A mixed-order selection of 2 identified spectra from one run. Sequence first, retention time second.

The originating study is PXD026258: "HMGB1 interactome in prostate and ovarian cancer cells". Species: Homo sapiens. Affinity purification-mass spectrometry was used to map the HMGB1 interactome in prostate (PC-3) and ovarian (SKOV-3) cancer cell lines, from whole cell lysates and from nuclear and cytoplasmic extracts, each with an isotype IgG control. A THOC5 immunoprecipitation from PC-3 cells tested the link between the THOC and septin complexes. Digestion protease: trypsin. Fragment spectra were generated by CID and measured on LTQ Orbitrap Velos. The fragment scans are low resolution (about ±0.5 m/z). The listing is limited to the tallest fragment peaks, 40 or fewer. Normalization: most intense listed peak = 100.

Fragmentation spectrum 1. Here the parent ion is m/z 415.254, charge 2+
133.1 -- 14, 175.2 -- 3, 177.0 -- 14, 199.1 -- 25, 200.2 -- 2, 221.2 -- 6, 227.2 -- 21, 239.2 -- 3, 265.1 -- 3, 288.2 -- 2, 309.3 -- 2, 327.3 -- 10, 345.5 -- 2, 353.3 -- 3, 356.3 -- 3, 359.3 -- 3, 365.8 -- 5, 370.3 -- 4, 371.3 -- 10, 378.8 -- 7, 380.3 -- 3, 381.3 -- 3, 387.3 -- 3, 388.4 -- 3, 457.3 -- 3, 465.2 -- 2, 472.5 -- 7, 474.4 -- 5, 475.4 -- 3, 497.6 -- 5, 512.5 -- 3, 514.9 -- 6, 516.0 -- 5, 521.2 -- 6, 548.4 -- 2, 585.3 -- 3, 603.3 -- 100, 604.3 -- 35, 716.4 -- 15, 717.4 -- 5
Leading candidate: LLEDLVK
Confidence in the match: very likely
Next best: nothing close
Fragment annotation:
603.3: y5
604.3: y5 isotope
199.1: a2
227.2: b2
716.4: y6
474.4: y4
717.4: y6 isotope
359.3: y3
356.3: b3
585.3: y5-18
457.3: y4-17
tR = 42.9 min

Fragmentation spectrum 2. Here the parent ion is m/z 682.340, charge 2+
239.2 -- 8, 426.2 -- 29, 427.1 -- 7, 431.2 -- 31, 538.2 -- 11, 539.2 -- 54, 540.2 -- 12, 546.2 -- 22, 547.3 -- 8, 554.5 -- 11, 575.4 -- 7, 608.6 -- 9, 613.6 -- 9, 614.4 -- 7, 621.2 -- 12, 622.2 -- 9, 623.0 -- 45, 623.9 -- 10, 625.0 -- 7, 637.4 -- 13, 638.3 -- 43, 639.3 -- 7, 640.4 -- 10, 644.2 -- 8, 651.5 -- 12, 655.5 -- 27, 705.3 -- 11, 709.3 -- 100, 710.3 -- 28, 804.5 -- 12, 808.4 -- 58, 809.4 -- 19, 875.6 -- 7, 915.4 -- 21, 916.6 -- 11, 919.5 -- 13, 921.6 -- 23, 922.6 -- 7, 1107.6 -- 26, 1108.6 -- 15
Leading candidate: QQWLVYDQQR
Confidence in the match: near certain
Next best: nothing close
Fragment annotation:
709.3: y5
808.4: y6
539.2: b4-17
638.3: b5-17
431.2: y3
426.2: b3-17
710.3: y5 isotope
655.5: b5
1107.6: y8
921.6: y7
546.2: y4
915.4: b7-18
809.4: y6 isotope
1108.6: y8 isotope
637.4: b5-18
540.2: b4-17 isotope
916.6: b7-18 isotope
538.2: b4-18
554.5: y8^2+
547.3: y4 isotope
239.2: b2-18
639.3: b5-17 isotope
922.6: y7 isotope
427.1: b3-17 isotope
tR = 43.1 min